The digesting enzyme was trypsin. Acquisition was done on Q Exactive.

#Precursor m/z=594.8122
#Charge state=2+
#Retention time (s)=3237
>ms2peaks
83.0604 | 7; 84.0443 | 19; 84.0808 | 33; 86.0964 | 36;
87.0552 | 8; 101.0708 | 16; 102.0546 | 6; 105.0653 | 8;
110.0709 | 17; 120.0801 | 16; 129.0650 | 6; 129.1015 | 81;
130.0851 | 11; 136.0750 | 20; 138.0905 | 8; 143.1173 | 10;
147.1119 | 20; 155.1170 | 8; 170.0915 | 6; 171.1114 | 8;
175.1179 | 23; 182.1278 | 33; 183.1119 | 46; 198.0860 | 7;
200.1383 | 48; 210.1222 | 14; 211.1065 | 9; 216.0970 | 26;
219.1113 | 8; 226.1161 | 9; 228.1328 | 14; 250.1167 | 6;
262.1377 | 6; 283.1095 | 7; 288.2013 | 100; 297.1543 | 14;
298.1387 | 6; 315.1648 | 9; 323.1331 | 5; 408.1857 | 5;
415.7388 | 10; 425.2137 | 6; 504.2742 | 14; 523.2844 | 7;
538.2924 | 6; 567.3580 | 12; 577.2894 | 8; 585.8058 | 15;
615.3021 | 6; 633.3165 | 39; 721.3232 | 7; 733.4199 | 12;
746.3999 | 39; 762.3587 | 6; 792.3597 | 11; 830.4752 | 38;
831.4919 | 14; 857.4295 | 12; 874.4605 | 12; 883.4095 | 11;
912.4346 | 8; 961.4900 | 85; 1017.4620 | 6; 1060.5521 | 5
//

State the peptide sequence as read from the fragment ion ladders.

Precursor m/z 594.8122 at 2+ works out to 1187.610 Da neutral mass.

Starting from water plus a proton (19.018), the y series reads from the C-terminus:
y1 175.1179: +156.1001 = R
y2 288.2013: +113.0834 = L/I
y4 504.2742: +216.0729 = maybe D + T, or E + S; order not shown
y5 633.3165: +129.0423 = E
y6 746.3999: +113.0834 = L/I
y7 874.4605: +128.0606 = Q
y8 961.4900: +87.0295 = S
y9 1060.5521: +99.0621 = V
The gap from the last y ion to the whole peptide (MH+) is 128.07, which corresponds to Q

The b series goes from the N-terminus, and its starting value is a proton (1.007):
b2 228.1328: +227.1255 = maybe A + R, or L/I + N, or Q + V; order not shown
b3 315.1648: +87.0320 = S

Combined: QVSQLE[216.0729]LR. These steps give only the mass of each gap. Mass does not tell L from I, so L stands for either.

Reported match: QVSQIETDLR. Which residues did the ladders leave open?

The gap of 216.0729 is TD, calculated 216.075.
The whole peptide comes to 1187.615 Da, against 1187.610 measured.

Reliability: 0.99
Explained peaks: 175.1179 y1 +R; 288.2013 y2 +L; 504.2742 y4 +TD; 633.3165 y5 +E; 746.3999 y6 +I; 874.4605 y7 +Q; 961.4900 y8 +S; 1060.5521 y9 +V; 228.1328 b2 +QV; 315.1648 b3 +S; 615.3021 y5-H2O; 857.4295 y7-NH3; 210.1222 b2-H2O; 211.1065 b2-NH3; 297.1543 b3-H2O; 298.1387 b3-NH3; 425.2137 b4-H2O; 538.2924 b5-H2O; 883.4095 b8-H2O; 101.0708 a1; 200.1383 a2; 585.8058 prec-H2O++; 198.0860 int SQ-H2O; 216.0970 int SQ; 84.0443 imm(E-H2O); 86.0964 imm(L/I); 102.0546 imm(E)